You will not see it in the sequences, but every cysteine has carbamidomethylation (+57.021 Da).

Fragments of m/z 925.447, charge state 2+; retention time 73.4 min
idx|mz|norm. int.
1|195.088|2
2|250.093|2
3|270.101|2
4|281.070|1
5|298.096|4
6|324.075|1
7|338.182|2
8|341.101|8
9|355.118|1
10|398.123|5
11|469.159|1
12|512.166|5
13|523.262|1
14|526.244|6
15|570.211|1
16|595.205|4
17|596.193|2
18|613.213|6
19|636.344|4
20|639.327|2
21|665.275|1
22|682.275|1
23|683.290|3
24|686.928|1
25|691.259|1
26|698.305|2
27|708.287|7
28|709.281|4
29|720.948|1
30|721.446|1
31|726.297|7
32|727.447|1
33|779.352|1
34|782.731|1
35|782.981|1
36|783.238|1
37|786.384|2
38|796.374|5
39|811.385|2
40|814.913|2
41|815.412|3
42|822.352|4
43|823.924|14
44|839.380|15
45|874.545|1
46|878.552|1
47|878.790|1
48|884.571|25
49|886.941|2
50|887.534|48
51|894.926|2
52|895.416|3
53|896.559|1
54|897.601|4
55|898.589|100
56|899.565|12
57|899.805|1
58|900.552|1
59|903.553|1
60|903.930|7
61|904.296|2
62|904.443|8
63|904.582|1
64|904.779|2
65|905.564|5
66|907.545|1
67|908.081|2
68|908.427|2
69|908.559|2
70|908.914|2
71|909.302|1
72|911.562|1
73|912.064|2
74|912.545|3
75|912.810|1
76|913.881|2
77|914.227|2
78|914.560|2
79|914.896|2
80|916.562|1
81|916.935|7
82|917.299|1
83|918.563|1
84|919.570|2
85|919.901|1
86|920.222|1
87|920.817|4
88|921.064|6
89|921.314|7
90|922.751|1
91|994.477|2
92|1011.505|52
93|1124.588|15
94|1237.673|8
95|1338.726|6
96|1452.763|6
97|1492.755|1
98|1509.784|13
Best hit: [Carbamyl]-CHGNTLLPQFLGMYR, probability 99%
Molecular formula: C81H124N24O22S2; Theoretical neutral mass: 1848.8763 Da; Share of listed intensity explained: 38%; Neutral mass: 1848.879 Da; Residues the ladder does not order: P8-F10, G12-M13, Y14-R15
Matched peaks:
mz,ion
338.182,y2
341.101,b2
398.123,b3
512.166,b4
526.244,y4
595.205,b5-H2O
613.213,b5
639.327,y5
698.305,a6
708.287,b6-H2O
726.297,b6
811.385,a7
814.913,y14-H2O(2+)
815.412,y14-NH3(2+)
822.352,b7-NH3
823.924,y14(2+)
839.380,b7
916.935,p-NH3(2+)
994.477,y8-NH3
1011.505,y8
1124.588,y9
1237.673,y10
1338.726,y11
1452.763,y12
1492.755,y13-NH3
1509.784,y13

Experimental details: The sample was sourced from Homo sapiens. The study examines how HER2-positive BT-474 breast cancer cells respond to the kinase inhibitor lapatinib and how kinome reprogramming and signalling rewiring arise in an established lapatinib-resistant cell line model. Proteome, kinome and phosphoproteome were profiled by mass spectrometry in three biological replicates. Recorded for this sample: strain: BT-474; material: cultured breast cancer cells; extract: full proteome, hydrophilic strong anion exchange fractionation; fraction: 3. The fragmentation method was HCD.